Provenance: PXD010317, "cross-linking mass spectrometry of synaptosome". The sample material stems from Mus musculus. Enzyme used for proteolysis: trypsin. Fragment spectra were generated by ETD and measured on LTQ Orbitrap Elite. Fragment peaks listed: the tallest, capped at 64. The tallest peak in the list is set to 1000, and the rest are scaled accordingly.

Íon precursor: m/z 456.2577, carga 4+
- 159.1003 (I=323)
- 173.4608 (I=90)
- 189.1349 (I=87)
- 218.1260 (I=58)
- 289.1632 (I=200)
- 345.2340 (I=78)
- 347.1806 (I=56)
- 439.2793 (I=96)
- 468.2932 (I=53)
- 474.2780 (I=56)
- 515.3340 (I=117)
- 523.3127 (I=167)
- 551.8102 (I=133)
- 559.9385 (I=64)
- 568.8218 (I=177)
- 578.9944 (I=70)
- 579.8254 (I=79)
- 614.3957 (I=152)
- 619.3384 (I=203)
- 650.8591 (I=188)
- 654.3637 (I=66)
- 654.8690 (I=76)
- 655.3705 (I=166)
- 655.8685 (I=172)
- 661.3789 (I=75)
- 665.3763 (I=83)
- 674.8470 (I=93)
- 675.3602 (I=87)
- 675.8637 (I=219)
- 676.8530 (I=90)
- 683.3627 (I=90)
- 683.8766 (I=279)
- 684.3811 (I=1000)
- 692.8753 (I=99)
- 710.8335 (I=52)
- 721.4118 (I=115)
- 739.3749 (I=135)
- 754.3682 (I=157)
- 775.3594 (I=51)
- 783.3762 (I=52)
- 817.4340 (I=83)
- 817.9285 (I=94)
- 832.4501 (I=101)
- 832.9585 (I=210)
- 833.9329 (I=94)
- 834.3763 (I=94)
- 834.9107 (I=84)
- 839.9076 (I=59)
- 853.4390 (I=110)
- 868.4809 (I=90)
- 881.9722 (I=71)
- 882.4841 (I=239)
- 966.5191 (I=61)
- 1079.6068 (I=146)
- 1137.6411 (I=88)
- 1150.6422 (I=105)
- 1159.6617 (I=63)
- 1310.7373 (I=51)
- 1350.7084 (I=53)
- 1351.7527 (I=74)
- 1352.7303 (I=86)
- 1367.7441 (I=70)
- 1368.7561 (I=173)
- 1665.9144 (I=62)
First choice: ARPPEPRPPSTPAPPVR (0.90)
Elemental formula: C81H132N26O22
Monoisotopic mass: 1821.0009 Da
Error: +0.4 ppm
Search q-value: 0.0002
Protein: Protein Shroom2 (Shroom2, A2ALU4)
Precursor neutral mass: 1821.002 Da
Marked peaks: {"y4": 468.2932, "z1": 159.1003, "z5": 523.3127, "z7": 721.4118, "z11^2": 579.8254, "z13^2": 692.8753, "z16^3": 578.9944, "c4": 439.2793, "c6": 665.3763, "c10^2": 551.8102, "c12^2": 650.8591, "c16^2": 832.9585, "z11+H": 1159.6617}